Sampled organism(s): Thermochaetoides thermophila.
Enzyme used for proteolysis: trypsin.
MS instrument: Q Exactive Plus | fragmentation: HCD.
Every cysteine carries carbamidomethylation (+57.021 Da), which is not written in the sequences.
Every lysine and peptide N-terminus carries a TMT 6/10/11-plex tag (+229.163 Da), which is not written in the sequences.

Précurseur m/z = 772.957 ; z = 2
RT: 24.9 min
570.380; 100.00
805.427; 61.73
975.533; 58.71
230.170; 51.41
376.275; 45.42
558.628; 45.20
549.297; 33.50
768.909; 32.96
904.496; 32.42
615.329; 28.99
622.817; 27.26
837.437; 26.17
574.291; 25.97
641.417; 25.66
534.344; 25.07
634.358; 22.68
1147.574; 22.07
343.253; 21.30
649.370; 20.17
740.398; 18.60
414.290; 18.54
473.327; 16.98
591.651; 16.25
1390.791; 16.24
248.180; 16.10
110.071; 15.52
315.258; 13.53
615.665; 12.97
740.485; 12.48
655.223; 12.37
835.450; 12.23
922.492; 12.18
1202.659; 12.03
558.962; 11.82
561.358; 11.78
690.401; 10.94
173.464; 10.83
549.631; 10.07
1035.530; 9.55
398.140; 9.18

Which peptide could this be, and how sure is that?
IAFEDVAPPK
Conf.: 0.99

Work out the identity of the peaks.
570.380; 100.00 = y3+
805.427; 61.73 = b5+
975.533; 58.71 = b7+
230.170; 51.41 = cleaved tag
376.275; 45.42 = y1+
558.628; 45.20 = ?
549.297; 33.50 = ?
768.909; 32.96 = ?
904.496; 32.42 = b6+
615.329; 28.99 = ?
622.817; 27.26 = ?
837.437; 26.17 = ?
574.291; 25.97 = ?
641.417; 25.66 = y4+
534.344; 25.07 = ?
634.358; 22.68 = ?
1147.574; 22.07 = ?
343.253; 21.30 = b1+
649.370; 20.17 = ?
740.398; 18.60 = ?
414.290; 18.54 = b2+
473.327; 16.98 = y2+
591.651; 16.25 = ?
1390.791; 16.24 = ?
248.180; 16.10 = ?
110.071; 15.52 = ?
315.258; 13.53 = a1+
615.665; 12.97 = ?
740.485; 12.48 = y5+
655.223; 12.37 = ?
835.450; 12.23 = ?
922.492; 12.18 = ?
1202.659; 12.03 = y9+
558.962; 11.82 = ?
561.358; 11.78 = b3+
690.401; 10.94 = b4+
173.464; 10.83 = ?
549.631; 10.07 = ?
1035.530; 9.55 = ?
398.140; 9.18 = ?

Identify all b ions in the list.
b1, b2, b3, b4, b5, b6 and b7.

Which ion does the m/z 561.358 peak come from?
Ion: b3+. m/z: 561.358. Corresponds to the first 3 residues (IAF), charge 1+.